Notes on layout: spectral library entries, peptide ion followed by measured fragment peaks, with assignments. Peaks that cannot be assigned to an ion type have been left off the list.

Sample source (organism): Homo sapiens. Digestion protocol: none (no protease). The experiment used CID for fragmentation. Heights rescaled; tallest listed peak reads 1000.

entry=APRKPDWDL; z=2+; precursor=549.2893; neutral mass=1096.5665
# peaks
[307.1875,51] = b3-H2O
[325.1979,34] = b3
[333.1896,56] = b6^2
[417.2244,43] = b7-H2O^2
[417.7163,63] = b7-NH3^2
[433.2076,53] = y3
[453.2926,133] = b4
[475.2328,73] = b8-NH3^2
[483.7420,1000] = b8^2
[513.7713,64] = y8^2
[514.1950,32] = internal-PDWD
[645.2914,59] = y5
[647.3669,39] = b6-H2O
[665.3735,502] = b6
[773.3846,44] = y6
Match confidence: 99%

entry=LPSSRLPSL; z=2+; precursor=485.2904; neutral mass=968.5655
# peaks
[183.1488,55] = a2
[185.0916,32] = internal-PS
[211.1440,107] = b2
[284.1848,50] = y5-H2O^2
[298.1753,34] = b3
[316.1866,122] = y3
[371.2154,96] = y7-H2O^2
[376.2260,41] = b7^2
[410.7390,25] = b8-H2O^2
[419.7438,160] = b8^2
[428.7477,1000] = y8^2
[654.3928,146] = b6
[672.4062,40] = y6
[741.4246,77] = y7-H2O
[759.4358,332] = y7
[838.4839,30] = b8
[856.4906,63] = y8
Match confidence: 90%